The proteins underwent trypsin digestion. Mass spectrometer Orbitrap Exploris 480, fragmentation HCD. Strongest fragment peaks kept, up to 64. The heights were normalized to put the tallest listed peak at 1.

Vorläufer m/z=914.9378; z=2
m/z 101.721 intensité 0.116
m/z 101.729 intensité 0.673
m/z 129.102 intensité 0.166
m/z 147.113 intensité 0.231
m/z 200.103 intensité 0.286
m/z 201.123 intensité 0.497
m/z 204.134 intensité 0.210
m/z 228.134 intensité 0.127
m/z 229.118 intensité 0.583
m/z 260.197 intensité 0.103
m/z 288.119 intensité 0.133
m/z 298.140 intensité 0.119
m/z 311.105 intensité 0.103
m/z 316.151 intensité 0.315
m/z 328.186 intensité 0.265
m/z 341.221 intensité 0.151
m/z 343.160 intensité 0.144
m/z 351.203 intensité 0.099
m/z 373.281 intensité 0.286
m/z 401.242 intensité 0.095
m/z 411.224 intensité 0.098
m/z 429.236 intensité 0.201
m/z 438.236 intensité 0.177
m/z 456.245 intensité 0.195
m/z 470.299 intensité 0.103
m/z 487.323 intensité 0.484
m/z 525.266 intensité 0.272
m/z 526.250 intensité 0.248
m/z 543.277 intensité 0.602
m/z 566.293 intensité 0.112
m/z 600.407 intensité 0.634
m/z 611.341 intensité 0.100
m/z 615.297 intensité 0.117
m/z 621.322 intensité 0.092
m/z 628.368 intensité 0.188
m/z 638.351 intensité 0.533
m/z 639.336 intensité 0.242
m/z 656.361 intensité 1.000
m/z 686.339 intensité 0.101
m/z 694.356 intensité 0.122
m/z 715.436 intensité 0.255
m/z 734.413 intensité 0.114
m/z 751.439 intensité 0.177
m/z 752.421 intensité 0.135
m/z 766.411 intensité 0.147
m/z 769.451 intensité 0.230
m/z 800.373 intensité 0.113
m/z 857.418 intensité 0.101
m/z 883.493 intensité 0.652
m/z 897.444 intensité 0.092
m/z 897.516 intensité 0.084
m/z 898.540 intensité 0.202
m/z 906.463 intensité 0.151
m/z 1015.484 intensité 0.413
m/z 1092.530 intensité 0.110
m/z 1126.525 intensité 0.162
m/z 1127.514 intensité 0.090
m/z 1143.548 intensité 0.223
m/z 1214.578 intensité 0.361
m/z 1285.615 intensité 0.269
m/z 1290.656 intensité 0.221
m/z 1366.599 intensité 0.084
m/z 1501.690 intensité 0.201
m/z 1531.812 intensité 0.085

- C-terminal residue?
  That is lysine (K).

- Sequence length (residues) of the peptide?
  17 residues.

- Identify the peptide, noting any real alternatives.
  1. DIVSEAAQTGYQQSFGK - 99%

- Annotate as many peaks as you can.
  147.113 = y1, 204.134 = y2, 351.203 = y3, 438.236 = y4, 566.293 = y5, 694.356 = y6, 857.418 = y7, 1015.484 = y9, 1143.548 = y10, 1214.578 = y11, 1285.615 = y12, 1501.690 = y14, 229.118 = b2, 328.186 = b3, 615.297 = b6, 686.339 = b7, 129.102 = y1-H2O, 1126.525 = y10-NH3, 526.250 = b5-H2O, 201.123 = a2, 288.119 = int. SEA, 298.140 = int. VSE-H2O, 316.151 = int. VSE, 429.236 = int. IVSE

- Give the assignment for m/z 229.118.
  m/z 229.118 = b2; the first 2 residues (DI), charge 1+.